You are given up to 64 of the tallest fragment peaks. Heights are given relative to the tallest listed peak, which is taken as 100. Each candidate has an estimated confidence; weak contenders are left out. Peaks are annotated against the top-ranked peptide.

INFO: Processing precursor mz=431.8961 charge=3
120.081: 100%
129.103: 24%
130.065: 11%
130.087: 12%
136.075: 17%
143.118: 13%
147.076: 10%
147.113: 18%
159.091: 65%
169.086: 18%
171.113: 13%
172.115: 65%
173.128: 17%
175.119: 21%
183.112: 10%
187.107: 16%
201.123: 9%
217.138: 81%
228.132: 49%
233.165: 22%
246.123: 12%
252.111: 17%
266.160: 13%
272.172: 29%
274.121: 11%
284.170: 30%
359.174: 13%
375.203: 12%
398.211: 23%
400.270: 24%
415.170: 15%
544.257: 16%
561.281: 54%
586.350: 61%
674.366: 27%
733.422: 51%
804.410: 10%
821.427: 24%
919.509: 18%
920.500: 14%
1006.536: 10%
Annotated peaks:
  175.119 y1 +R
  272.172 y2 +P
  400.270 y3 +K
  586.350 y4 +W
  733.422 y5 +F
  919.509 y6 +W
  1006.536 y7 +S
  201.123 b2 +LS
  561.281 b5 +SSW
  183.112 b2-H2O
  173.128 a2
  120.081 imm F
  159.091 imm W
Matches: {"LSSSWFWKPR": "99%"}
Modifications: none | Chemical formula: C63H88N16O14 | Monoisotopic mass: 1292.6666 Da | Mass error: -0.1 ppm | Intensity explained: 44% | Bonds covered: 8 of 9 | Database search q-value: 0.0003 | Neutral mass: 1292.666 Da | Residues the ladder does not order: L1-S2

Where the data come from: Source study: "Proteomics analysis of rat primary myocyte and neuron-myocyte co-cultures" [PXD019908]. Species: Rattus norvegicus. Recorded for this sample: material: neonatal cardiomyocyte and sympathetic neuron co-culture cells; treatment: co-culture with sympathetic stellate neurons. Enzyme: trypsin. These spectra were measured on Q Exactive.